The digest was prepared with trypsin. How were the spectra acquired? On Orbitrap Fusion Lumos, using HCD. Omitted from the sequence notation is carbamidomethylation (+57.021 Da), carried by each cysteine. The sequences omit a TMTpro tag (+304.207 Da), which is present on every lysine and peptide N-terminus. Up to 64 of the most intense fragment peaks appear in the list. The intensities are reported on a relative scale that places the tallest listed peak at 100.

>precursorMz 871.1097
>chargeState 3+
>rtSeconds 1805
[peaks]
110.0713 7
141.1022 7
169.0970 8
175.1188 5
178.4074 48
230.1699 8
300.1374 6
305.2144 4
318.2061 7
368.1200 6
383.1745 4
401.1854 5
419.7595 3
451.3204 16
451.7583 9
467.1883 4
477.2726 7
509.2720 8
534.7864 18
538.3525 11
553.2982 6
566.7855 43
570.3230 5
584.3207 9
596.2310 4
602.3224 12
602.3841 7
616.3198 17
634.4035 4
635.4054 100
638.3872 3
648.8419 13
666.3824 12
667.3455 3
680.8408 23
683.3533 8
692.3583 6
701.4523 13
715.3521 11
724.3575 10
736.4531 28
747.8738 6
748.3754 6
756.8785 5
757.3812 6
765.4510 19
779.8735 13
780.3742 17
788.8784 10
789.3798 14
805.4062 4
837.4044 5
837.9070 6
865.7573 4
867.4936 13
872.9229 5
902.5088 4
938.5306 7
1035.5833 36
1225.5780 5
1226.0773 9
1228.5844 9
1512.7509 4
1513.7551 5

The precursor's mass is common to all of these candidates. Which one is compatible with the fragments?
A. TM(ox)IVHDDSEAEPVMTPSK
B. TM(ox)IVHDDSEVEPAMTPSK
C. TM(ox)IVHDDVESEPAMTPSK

TM(ox)IVHDDVESEPAMTPSK, labeled C. Matched b and y ions per candidate: 14 for A, 19 for B and 21 for C.

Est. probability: 0.99
Marked peaks: y1 at 451.3204, y2 at 538.3525, y3 at 635.4054, y3^2 at 318.2061, y4 at 736.4531, y5 at 867.4936, y6 at 938.5306, y7 at 1035.5833, b2 at 553.2982, b3 at 666.3824, b4 at 765.4510, b5 at 902.5088, b5^2 at 451.7583, b6^2 at 509.2720, b7^2 at 566.7855, b8^2 at 616.3198, b9^2 at 680.8408, b10^2 at 724.3575, b11^2 at 788.8784, b12^2 at 837.4044, b13^2 at 872.9229, b3-64 at 602.3841, b4-64 at 701.4523, b10-18^2 at 715.3521, b11-64 at 1512.7509, b11-18^2 at 779.8735, a3 at 638.3872, int(PA-28) at 141.1022, int(PA) at 169.0970, int(PAM) at 300.1374, int(HDD) at 368.1200, int(PAMT) at 401.1854, int(VHDD) at 467.1883, immonium H at 110.0713, cleaved tag at 305.2144, b11-18^2 M+1 at 780.3742, b11^2 M+1 at 789.3798, b12^2 M+1 at 837.9070, b11-64 M+1 at 1513.7551